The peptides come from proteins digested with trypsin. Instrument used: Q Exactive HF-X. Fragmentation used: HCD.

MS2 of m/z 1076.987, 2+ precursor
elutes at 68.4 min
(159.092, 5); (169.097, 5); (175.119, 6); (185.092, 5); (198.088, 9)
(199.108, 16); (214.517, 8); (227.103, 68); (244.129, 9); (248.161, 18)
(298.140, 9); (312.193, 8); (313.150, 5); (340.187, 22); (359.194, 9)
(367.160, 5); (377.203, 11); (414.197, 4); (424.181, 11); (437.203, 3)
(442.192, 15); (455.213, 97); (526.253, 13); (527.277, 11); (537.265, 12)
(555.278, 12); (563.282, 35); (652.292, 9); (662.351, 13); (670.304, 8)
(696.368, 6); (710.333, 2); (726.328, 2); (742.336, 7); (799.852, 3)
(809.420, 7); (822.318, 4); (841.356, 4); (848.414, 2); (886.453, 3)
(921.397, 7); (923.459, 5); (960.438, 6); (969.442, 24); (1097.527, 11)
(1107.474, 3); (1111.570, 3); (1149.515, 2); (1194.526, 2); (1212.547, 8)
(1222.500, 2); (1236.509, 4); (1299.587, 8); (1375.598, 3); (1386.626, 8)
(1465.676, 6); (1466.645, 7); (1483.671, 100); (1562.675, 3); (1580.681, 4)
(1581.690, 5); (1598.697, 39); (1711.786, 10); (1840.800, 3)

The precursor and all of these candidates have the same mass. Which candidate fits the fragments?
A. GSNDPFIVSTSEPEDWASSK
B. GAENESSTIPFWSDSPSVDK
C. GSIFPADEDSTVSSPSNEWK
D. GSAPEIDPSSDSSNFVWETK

The answer is GSAPEIDPSSDSSNFVWETK, option D.

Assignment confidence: 99%
Ions assigned: 159.092 immonium W; 169.097 int(AP); 185.092 int(PS); 198.088 b3-H2O; 199.108 int(PE-CO); 227.103 int(PE); 248.161 y2; 298.140 int(APE); 313.150 b4; 340.187 int(PEI); 359.194 y3-H2O; 377.203 y3; 414.197 a5; 424.181 b5-H2O; 442.192 b5; 455.213 int(PEID); 537.265 b6-H2O; 555.278 b6; 563.282 y4; 652.292 b7-H2O; 662.351 y5; 670.304 b7; 742.336 y13²⁺; 799.852 y14²⁺; 809.420 y6; 923.459 y7; 960.438 y17-H2O²⁺; 969.442 y17²⁺; 1097.527 y9; 1212.547 y10; 1299.587 y11; 1386.626 y12; 1466.645 y13-NH3; 1483.671 y13; 1580.681 y14-H2O; 1581.690 y14-H2O M+1; 1598.697 y14; 1711.786 y15